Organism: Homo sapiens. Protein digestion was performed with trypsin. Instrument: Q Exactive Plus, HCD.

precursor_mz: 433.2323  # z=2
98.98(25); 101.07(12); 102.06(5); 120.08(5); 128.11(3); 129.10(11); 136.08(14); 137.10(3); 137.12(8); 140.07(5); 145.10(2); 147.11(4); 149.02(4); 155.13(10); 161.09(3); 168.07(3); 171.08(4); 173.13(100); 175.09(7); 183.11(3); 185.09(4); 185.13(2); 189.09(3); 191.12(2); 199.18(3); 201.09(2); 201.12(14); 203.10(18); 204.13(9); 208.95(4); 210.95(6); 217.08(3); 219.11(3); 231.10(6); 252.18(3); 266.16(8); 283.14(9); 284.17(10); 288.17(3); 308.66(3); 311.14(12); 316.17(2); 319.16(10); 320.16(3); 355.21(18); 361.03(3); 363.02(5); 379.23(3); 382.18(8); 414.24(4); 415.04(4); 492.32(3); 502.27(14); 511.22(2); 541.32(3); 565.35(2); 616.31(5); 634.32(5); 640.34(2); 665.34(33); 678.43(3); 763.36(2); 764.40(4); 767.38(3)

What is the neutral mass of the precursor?
Mass (neutral) 864.450 Da, computed as (m/z − 1.00728) × 2.

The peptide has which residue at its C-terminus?
Lysine, symbol K.

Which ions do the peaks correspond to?
155.13 -> y1 | 284.17 -> y2 | 355.21 -> y3 | 502.27 -> y4 | 665.34 -> y5 | 201.12 -> b2 | 137.12 -> y1-H2O | 266.16 -> y2-H2O | 183.11 -> b2-H2O | 173.13 -> a2 | 191.12 -> FA-CO internal | 201.09 -> AE internal | 219.11 -> FA internal | 283.14 -> YF-CO internal | 311.14 -> YF internal | 382.18 -> YFA internal | 511.22 -> YFAE internal | 102.06 -> imm. E | 120.08 -> imm. F | 136.08 -> imm. Y

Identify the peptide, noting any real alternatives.
TVYFAEK(+8)
Match probability: 99%

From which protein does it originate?
Cysteine-rich protein 2 (CRIP2, P52943), residues 11 to 17.

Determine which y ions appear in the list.
y1, y2, y3, y4 and y5.

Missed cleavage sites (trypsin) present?
The peptide contains none.

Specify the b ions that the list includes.
b2.